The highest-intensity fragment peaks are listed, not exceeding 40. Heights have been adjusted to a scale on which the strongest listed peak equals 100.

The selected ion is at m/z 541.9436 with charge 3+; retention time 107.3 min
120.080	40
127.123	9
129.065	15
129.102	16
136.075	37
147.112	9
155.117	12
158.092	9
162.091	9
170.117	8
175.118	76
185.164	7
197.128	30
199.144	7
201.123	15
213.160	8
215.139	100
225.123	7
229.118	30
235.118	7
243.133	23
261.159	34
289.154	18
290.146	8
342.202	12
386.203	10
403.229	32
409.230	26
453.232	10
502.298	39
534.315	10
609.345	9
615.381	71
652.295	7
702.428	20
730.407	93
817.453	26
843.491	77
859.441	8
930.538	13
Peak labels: 120.080 (imm(F)), 136.075 (imm(Y)), 158.092 (y1-NH3), 162.091 (a1), 175.118 (y1), 261.159 (a2), 289.154 (b2), 409.230 (y3), 609.345 (y5), 652.295 (b5), 859.441 (y7)
Matches:
1) [+26.0157]-YVFTDISYSIPHR (prob. 0.80)
2) something unlisted (prob. 0.20)

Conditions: This sample is of Homo sapiens origin. Sample details: strain: OCI-AML5; material: cells. Enzyme: trypsin. Acquisition details: instrument Q Exactive HF, fragmentation HCD.